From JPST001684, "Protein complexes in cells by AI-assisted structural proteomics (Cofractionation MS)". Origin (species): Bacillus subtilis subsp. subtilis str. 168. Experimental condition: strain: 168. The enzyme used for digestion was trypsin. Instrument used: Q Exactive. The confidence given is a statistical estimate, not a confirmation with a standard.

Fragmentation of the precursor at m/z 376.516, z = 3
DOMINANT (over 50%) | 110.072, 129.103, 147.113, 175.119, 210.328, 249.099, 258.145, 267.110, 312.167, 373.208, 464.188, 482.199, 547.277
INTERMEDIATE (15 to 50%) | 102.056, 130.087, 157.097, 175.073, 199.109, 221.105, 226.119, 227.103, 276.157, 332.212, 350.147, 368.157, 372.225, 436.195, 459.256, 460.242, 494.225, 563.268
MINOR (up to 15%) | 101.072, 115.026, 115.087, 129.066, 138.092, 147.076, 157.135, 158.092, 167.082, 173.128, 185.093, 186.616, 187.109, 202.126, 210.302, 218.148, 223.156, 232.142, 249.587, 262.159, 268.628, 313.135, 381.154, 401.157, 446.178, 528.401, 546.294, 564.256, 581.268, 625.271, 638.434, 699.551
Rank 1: EHTNVSSPQ(deam)K
Assignment confidence: high
Mods: deamidation on Q9 | Formula: C46H74N14O19 | Theoretical neutral mass: 1126.5255 Da | Cleavages seen: 8 of 9 | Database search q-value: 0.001 | Protein: Small ribosomal subunit protein uS12 (rpsL, P21472) | Taxon: Bacillus subtilis | Neutral mass: 1126.526 Da
Assigned peaks: [(102.056, "a1"), (110.072, "immonium H"), (129.103, "y1-H2O"), (130.087, "y1-NH3"), (147.076, "SS-CO internal"), (147.113, "y1"), (157.097, "SP-CO internal"), (167.082, "SP-H2O internal"), (175.073, "SS internal"), (185.093, "SP internal"), (187.109, "y3^2"), (199.109, "PQ(deam)-CO internal"), (227.103, "PQ(deam) internal"), (249.099, "b2-H2O"), (258.145, "y2-H2O"), (267.110, "b2"), (276.157, "y2"), (350.147, "b3-H2O"), (368.157, "b3"), (373.208, "y3"), (460.242, "y4"), (464.188, "b4-H2O"), (482.199, "b4"), (547.277, "y5"), (563.268, "b5-H2O"), (581.268, "b5")]